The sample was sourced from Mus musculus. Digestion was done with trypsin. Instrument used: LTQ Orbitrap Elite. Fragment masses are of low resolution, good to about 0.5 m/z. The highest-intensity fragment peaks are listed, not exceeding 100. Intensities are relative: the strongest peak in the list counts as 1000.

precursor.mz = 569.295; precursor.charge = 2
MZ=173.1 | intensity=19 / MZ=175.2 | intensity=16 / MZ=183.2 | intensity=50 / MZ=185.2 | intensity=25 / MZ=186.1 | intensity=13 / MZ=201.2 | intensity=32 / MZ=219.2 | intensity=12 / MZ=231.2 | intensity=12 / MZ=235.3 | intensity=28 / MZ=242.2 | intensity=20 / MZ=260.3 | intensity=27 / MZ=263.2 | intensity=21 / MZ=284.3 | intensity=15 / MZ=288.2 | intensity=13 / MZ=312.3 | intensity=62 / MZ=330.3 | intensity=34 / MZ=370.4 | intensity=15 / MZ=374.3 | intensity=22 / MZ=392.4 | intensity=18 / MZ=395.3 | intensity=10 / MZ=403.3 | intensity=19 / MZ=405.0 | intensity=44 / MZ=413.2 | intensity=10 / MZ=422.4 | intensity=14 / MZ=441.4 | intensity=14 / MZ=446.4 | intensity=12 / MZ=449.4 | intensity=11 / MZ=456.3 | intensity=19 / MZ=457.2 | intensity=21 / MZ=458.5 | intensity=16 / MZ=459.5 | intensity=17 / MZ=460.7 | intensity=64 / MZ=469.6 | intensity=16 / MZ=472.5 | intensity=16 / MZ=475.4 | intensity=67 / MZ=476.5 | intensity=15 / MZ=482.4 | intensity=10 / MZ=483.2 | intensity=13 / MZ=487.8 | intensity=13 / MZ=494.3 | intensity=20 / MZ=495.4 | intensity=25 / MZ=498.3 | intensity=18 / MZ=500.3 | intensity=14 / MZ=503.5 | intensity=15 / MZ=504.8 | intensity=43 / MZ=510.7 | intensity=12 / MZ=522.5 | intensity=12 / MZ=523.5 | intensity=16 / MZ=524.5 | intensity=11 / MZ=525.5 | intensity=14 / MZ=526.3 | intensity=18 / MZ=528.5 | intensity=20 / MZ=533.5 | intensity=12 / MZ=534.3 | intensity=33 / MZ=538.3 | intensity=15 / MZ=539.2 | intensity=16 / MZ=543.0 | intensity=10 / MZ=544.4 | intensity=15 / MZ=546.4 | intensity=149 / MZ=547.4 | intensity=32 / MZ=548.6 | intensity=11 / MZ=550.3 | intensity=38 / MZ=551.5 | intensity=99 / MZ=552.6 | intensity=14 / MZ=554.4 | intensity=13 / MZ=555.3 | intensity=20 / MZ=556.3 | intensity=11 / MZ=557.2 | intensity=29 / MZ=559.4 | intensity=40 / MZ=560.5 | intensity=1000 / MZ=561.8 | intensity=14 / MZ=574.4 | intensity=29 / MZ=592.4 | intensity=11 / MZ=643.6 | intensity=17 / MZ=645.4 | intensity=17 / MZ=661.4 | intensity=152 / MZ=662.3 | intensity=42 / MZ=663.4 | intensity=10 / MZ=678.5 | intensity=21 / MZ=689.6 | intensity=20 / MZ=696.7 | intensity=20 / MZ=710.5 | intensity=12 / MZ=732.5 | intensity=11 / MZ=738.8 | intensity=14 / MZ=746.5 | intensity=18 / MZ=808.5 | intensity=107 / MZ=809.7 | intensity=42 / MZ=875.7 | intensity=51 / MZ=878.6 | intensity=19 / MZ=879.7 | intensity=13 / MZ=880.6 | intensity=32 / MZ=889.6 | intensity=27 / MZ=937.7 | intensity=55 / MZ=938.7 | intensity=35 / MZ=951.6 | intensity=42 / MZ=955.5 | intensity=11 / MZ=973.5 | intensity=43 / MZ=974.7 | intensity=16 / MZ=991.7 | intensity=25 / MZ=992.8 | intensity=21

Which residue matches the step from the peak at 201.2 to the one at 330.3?
The distance between the peaks is 129.1, which fits the residue mass of glutamate (E), 129.0.

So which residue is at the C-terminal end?
Lysine [K].

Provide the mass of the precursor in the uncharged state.
Evaluating 2 × (m/z − 1.00728) gives 1136.575 Da.

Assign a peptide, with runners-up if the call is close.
{"EAEFDASKIK": 0.99}

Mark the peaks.
y2 (260.3), y4 (475.4), y5 (546.4), y6 (661.4), y7 (808.5), y9++ (504.8), b2 (201.2), b3 (330.3), y2-H2O (242.2), y5-H2O (528.5), b2-H2O (183.2), b3-H2O (312.3), b5-H2O (574.4), b9-H2O (973.5), parent-H2O++ (560.5), y4 isotope (476.5), y5 isotope (547.4), y6 isotope (662.3), y7 isotope (809.7), b9-H2O isotope (974.7)

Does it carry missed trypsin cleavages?
The chain stayed uncut after K8, which makes 1.

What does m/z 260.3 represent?
The identity of the m/z 260.3 peak is y2: the last 2 residues (IK), charge 1+.